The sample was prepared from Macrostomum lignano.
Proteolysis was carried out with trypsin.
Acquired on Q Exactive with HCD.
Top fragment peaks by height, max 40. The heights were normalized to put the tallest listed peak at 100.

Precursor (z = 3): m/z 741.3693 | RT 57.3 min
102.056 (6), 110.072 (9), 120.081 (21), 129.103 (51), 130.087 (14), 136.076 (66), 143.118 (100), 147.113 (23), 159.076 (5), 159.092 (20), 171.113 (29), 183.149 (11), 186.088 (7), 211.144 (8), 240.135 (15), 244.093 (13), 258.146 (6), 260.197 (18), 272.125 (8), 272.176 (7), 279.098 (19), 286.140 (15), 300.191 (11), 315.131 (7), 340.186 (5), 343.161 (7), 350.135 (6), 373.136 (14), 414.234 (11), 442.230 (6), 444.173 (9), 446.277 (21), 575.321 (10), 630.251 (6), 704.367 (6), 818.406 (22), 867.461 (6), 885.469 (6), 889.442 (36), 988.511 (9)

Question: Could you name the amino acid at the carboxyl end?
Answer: K = lysine.

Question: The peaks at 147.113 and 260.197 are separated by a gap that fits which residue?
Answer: Measured gap 113.084 versus residue mass 113.084: a match to leucine or isoleucine (L/I).

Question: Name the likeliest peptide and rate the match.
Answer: GLDGVEKSVYDAVANEEWLK [0.99]

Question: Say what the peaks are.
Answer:
y1 +K 147.113
y2 +L 260.197
y3 +W 446.277
y4 +E 575.321
y5 +E 704.367
y6 +N 818.406
y7 +A 889.442
y8 +V 988.511
b2 +GL 171.113
b3 +D 286.140
b4 +G 343.161
b5 +V 442.230
b9 885.469
y1-H2O 129.103
y1-NH3 130.087
b9-H2O 867.461
a2 143.118
a3 258.146
a5 414.234
internal-AN 186.088
internal-NE 244.093
internal-DGV 272.125
internal-YD 279.098
internal-ANE 315.131
internal-YDA 350.135
internal-NEE 373.136
internal-ANEE 444.173
imm E 102.056
imm Y 136.076
imm W 159.092

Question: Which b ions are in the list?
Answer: b2, b3, b4, b5 and b9.

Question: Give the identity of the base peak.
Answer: m/z 143.118 is assigned as a2, that is, the first 2 residues (GL), charge 1+, minus CO.